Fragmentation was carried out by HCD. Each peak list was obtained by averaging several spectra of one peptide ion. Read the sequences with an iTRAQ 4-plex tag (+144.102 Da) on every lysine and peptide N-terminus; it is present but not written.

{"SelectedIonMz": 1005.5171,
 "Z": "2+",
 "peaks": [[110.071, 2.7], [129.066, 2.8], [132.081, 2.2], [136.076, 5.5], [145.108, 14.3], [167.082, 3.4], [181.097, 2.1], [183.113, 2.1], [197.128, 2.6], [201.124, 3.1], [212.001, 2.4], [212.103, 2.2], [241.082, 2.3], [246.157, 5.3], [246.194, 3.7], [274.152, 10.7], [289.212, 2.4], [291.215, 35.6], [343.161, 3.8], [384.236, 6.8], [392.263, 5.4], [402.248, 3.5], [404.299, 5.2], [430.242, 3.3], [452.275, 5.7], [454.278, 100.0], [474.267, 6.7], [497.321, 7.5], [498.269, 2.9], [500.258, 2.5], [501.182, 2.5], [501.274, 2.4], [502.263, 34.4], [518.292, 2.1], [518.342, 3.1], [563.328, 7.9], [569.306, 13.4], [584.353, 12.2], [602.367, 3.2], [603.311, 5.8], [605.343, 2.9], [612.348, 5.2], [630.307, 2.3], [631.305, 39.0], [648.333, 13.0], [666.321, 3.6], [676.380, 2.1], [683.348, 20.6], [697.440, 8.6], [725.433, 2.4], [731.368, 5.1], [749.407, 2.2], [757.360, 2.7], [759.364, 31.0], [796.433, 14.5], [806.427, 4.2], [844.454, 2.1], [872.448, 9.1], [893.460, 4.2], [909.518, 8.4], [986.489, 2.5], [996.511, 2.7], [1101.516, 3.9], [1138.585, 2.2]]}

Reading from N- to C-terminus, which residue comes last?
K (lysine).

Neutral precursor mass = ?
That works out to 2009.020 Da: (m/z − 1.00728) × 2.

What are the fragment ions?
136.08 [imm. Y]; 145.11 [cleaved tag]; 246.16 [a_1]; 274.15 [b_1]; 291.22 [y_1]; 343.16 [int. IND]; 454.28 [y_2]; 474.27 [a_3]; 502.26 [b_3]; 569.31 [y_3]; 603.31 [a_4]; 631.31 [b_4]; 666.32 [y_4-NH3]; 683.35 [y_4]; 731.37 [a_5]; 759.36 [b_5]; 796.43 [y_5]; 844.45 [a_6]; 872.45 [b_6]; 909.52 [y_6]; 986.49 [b_7]; 996.51 [prec-H2O++]; 1101.52 [b_8]; 1138.59 [y_8]

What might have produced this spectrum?
EVEEQINDIINDYK (99%)

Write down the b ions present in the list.
b1, b3, b4, b5, b6, b7 and b8.

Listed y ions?
y1, y2, y3, y4, y5, y6 and y8.

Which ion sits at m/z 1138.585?
That peak, m/z 1138.585, is y_8: the last 8 residues (NDIINDYK), charge 1+.